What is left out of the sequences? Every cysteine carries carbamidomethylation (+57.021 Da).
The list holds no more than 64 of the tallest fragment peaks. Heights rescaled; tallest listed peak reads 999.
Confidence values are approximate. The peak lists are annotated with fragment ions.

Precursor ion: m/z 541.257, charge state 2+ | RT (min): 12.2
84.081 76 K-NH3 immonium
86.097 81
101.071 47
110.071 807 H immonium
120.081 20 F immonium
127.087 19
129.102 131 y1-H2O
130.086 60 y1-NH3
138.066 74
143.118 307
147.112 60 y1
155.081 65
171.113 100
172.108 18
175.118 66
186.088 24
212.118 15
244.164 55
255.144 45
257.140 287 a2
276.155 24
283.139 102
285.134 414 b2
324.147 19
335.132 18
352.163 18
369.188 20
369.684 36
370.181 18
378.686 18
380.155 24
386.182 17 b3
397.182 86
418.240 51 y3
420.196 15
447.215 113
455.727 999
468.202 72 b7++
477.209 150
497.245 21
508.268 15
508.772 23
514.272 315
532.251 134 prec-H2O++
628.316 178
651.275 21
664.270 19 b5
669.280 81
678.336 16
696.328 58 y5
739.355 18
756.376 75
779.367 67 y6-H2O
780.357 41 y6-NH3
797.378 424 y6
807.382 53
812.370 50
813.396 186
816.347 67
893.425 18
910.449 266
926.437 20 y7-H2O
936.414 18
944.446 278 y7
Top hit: HFTYDRDK, 0.99
Modified residues: none
Chemical formula: C48H68N14O15
Calculated monoisotopic mass: 1080.4989 Da
Explained intensity: 43%
Cleavages seen: 5 of 7
Likely also present: AVPGQNPNQR/2 at m/z 540.78, with 171.11 is b2, 175.12 is y1, 514.27 is y4, 628.32 is y5, 756.38 is y6, 813.40 is y7, 910.45 is y8

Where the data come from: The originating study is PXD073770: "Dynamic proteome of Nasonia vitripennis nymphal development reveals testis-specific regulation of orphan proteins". The sample under study is from Nasonia vitripennis. Digest: trypsin. Instrument for these spectra: Q Exactive HF.